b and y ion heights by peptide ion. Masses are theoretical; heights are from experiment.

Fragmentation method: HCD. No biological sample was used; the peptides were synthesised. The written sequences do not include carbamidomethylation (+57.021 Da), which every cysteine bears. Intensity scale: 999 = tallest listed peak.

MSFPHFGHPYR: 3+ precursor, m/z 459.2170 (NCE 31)
175.119 ... 130 y1,
218.121 ... 90 y3 2+,
219.080 ... 140 b2,
286.651 ... 30 y4 2+,
315.161 ... 10 y5 2+,
338.182 ... 50 y2,
366.148 ... 10 b3,
388.696 ... 70 y6 2+,
435.235 ... 380 y3,
457.225 ... 739 y7 2+,
505.751 ... 999 y8 2+,
572.294 ... 90 y4,
579.286 ... 70 y9 2+,
622.802 ... 180 y10 2+,
629.315 ... 410 y5,
776.384 ... 629 y6,
913.443 ... 160 y7,
1010.495 ... 120 y8

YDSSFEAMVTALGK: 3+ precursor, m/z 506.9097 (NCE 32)
147.113 ... 999 y1,
204.134 ... 799 y2,
279.098 ... 999 b2,
317.218 ... 899 y3,
366.130 ... 500 b3,
388.255 ... 400 y4,
453.162 ... 200 b4,
489.303 ... 899 y5,
588.372 ... 999 y6,
600.230 ... 200 b5,
719.412 ... 799 y7,
729.273 ... 300 b6,
790.449 ... 500 y8,
800.310 ... 100 b7

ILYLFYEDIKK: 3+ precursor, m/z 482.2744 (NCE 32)
147.113 ... 150 y1,
194.650 ... 20 y3 2+,
227.175 ... 370 b2,
275.208 ... 250 y2,
388.292 ... 160 y3,
390.239 ... 210 b3,
398.216 ... 40 y6 2+,
503.319 ... 180 y4,
528.292 ... 110 y8 2+,
609.824 ... 70 y9 2+,
632.361 ... 290 y5,
666.366 ... 40 y10 2+,
795.425 ... 629 y6,
942.493 ... 999 y7,
1055.577 ... 400 y8,
1218.641 ... 20 y9

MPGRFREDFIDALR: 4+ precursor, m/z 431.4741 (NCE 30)
175.119 ... 120 y1,
288.203 ... 70 y2,
330.492 ... 30 b8 3+,
359.240 ... 250 y3,
474.267 ... 450 y4,
479.231 ... 10 b12 3+,
495.235 ... 849 b8 2+,
498.932 ... 30 y12 3+,
531.283 ... 999 y13 3+,
568.769 ... 290 b9 2+,
587.351 ... 30 y5,
625.311 ... 20 b10 2+,
682.824 ... 50 b11 2+,
734.420 ... 70 y6

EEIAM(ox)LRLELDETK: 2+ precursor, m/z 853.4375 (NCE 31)
147.113 ... 521 y1,
248.160 ... 999 y2,
259.092 ... 434 b2,
372.177 ... 87 b3,
377.203 ... 304 y3,
443.214 ... 43 b4,
492.230 ... 217 y4,
590.249 ... 43 b5,
605.314 ... 261 y5,
667.853 ... 87 y11 2+,
724.395 ... 261 y12 2+,
780.385 ... 43 b13 2+,
788.916 ... 130 y13 2+,
847.441 ... 43 y7,
859.434 ... 87 b7,
1003.542 ... 43 y8,
1101.561 ... 174 b9,
1116.626 ... 43 y9,
1214.645 ... 130 b10,
1263.661 ... 43 y10,
1329.672 ... 434 b11,
1334.698 ... 87 y11,
1458.714 ... 391 b12,
1559.762 ... 174 b13

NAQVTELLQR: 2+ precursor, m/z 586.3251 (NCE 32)
175.119 ... 150 y1,
186.087 ... 270 b2,
303.178 ... 150 y2,
314.146 ... 729 b3,
380.222 ... 30 y6 2+,
413.214 ... 100 b4,
416.262 ... 210 y3,
493.785 ... 10 y8 2+,
514.262 ... 10 b5,
529.346 ... 270 y4,
658.388 ... 220 y5,
759.436 ... 999 y6,
858.504 ... 659 y7,
986.563 ... 260 y8,
1057.600 ... 10 y9

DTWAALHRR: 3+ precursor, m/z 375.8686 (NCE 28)
175.119 ... 80 y1,
217.082 ... 60 b2,
291.185 ... 20 y4 2+,
326.704 ... 100 y5 2+,
362.222 ... 649 y6 2+,
455.262 ... 999 y7 2+,
468.279 ... 10 y3,
505.786 ... 40 y8 2+,
652.400 ... 10 y5,
723.437 ... 20 y6

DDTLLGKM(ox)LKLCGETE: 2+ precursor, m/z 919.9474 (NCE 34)
148.060 ... 120 y1,
231.061 ... 220 b2,
249.108 ... 230 y2,
332.109 ... 999 b3,
435.172 ... 10 y4,
445.193 ... 350 b4,
558.277 ... 110 b5,
566.308 ... 20 b10 2+,
595.203 ... 60 y5,
612.802 ... 10 y10 2+,
615.298 ... 50 b6,
641.312 ... 50 y11 2+,
697.855 ... 40 y12 2+,
702.865 ... 20 b12 2+,
708.287 ... 50 y6,
731.376 ... 30 b13 2+,
743.393 ... 20 b7,
795.897 ... 30 b14 2+,
804.920 ... 60 y14 2+,
836.382 ... 130 y7,
846.421 ... 30 b15 2+,
862.434 ... 40 y15 2+,
890.429 ... 50 b8,
949.466 ... 60 y8,
1003.513 ... 30 b9,
1096.501 ... 60 y9,
1131.608 ... 20 b10,
1224.596 ... 30 y10,
1244.692 ... 30 b11,
1281.618 ... 120 y11,
1394.702 ... 30 y12

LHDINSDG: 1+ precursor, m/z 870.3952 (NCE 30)
251.150 ... 629 b2,
366.177 ... 999 b3,
392.141 ... 40 y4,
479.261 ... 270 b4,
593.304 ... 140 b5,
680.336 ... 90 b6,
757.311 ... 140 y7,
795.363 ... 70 b7

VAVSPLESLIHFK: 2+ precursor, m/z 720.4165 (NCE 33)
147.113 ... 70 y1,
171.113 ... 999 b2,
270.181 ... 380 b3,
294.181 ... 210 y2,
357.213 ... 220 b4,
431.240 ... 480 y3,
454.266 ... 20 b5,
493.787 ... 40 y8 2+,
542.313 ... 729 y9 2+,
544.324 ... 160 y4,
585.830 ... 400 y10 2+,
635.364 ... 50 y11 2+,
657.408 ... 70 y5,
670.882 ... 20 y12 2+,
744.440 ... 240 y6,
873.483 ... 290 y7,
896.509 ... 10 b9,
986.567 ... 160 y8,
1083.620 ... 759 y9,
1146.652 ... 10 b11,
1170.652 ... 390 y10,
1269.720 ... 90 y11,
1340.757 ... 20 y12

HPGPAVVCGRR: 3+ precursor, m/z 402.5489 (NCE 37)
175.119 ... 909 y1,
194.624 ... 10 y3 2+,
235.119 ... 839 b2,
274.640 ... 30 y4 2+,
292.140 ... 40 b3,
324.174 ... 120 y5 2+,
331.220 ... 30 y2,
373.708 ... 200 y6 2+,
388.242 ... 70 y3,
409.227 ... 200 y7 2+,
457.753 ... 679 y8 2+,
460.230 ... 80 b5,
486.264 ... 999 y9 2+,
516.264 ... 50 b10 2+,
534.790 ... 559 y10 2+,
548.272 ... 230 y4,
559.299 ... 50 b6,
647.341 ... 230 y5,
746.409 ... 110 y6,
817.446 ... 120 y7,
914.499 ... 50 y8,
971.520 ... 70 y9

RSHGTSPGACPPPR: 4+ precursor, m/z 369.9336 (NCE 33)
175.119 ... 200 y1,
185.116 ... 30 y3 2+,
191.103 ... 30 b3 2+,
219.614 ... 10 b4 2+,
233.642 ... 150 y4 2+,
244.140 ... 10 b2,
270.138 ... 70 b5 2+,
272.172 ... 170 y2,
313.654 ... 300 b6 2+,
362.180 ... 30 b7 2+,
369.224 ... 450 y3,
381.199 ... 60 b3,
390.691 ... 689 b8 2+,
426.210 ... 60 b9 2+,
438.221 ... 40 b4,
466.277 ... 999 y4,
539.268 ... 80 b5,
626.300 ... 440 b6,
780.375 ... 180 b8,
851.412 ... 40 b9